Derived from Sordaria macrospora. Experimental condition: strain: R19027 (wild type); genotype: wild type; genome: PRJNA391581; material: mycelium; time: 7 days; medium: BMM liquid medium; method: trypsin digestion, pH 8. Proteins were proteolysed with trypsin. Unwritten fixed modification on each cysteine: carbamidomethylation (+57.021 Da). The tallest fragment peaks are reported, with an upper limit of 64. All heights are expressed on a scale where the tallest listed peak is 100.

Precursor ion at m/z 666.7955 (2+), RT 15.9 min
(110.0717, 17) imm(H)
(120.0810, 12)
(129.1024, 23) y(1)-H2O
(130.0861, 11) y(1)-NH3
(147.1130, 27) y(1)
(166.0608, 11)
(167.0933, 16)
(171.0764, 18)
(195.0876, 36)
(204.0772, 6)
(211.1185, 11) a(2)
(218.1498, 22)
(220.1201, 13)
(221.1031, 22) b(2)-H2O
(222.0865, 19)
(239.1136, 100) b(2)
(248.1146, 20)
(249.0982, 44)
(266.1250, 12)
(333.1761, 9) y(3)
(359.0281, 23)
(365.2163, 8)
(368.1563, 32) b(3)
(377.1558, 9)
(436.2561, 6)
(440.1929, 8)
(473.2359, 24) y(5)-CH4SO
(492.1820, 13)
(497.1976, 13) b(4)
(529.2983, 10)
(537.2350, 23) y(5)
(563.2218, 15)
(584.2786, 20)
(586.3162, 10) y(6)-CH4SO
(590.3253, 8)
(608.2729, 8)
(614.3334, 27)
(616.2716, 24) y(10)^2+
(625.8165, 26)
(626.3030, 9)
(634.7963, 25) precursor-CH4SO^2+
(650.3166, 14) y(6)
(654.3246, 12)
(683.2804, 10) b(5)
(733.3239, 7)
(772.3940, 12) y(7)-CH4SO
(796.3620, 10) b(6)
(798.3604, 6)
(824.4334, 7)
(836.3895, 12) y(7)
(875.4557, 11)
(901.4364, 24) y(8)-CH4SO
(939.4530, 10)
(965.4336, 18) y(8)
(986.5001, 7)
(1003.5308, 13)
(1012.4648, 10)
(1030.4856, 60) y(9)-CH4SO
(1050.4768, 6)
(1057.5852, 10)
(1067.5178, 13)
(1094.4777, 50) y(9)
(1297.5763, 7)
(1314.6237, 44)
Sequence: THEEWIGM[+15.9949]GEK (prob. 99%)
Matched intensity: 50%; Bond coverage: 8 of 10; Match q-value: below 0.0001; Protein match: Uncharacterized protein (SMACR_00508, A0A8S9A3A0); Protein positions: 114-124; Taxon: Sordaria macrospora; Residues the ladder does not order: G7-M8, G9-E10
Probably mixed in: QHQDAVAM[+15.9949]AFAK, 2+, precursor 666.82. Ions: 218.1498 = y(2), 266.1250 = b(2), 365.2163 = y(3), 436.2561 = y(4), 654.3246 = y(6), 824.4334 = y(8), 939.4530 = y(9), 1067.5178 = y(10)